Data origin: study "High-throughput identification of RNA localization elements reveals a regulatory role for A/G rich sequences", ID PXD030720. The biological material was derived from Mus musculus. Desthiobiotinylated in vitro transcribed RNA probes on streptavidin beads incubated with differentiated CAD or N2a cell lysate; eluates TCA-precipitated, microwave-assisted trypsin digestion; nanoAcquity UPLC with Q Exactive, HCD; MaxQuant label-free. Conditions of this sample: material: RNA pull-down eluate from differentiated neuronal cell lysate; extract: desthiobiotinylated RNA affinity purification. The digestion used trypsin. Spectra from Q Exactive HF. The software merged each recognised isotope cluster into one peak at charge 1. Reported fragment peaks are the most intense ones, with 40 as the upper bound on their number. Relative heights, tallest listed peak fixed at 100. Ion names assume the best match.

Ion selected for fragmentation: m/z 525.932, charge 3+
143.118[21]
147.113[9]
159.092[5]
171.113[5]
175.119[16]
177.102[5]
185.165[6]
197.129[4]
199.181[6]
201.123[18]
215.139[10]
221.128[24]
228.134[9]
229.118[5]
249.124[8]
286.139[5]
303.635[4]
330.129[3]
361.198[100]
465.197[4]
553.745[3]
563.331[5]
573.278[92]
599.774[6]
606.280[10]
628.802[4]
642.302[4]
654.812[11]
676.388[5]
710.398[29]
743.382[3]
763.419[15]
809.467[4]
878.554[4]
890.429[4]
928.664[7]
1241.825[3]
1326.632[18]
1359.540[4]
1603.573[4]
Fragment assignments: 175.12 [y1], 361.20 [y2], 573.28 [y4], 743.38 [y6], 606.28 [b5], 890.43 [b8], 143.12 [internal-GL-CO], 171.11 [internal-GL], 228.13 [internal-IN], 330.13 [internal-DDV], 159.09 [immonium W]
Assignment: YDDVLINGLPDWR, 0.99
Molecular formula: C72H106N18O22; Intensity explained: 53%; Cleavages seen: 6 of 12; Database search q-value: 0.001; Order not fixed by the main ion series: Y1-L5, I6-N7, P10-D11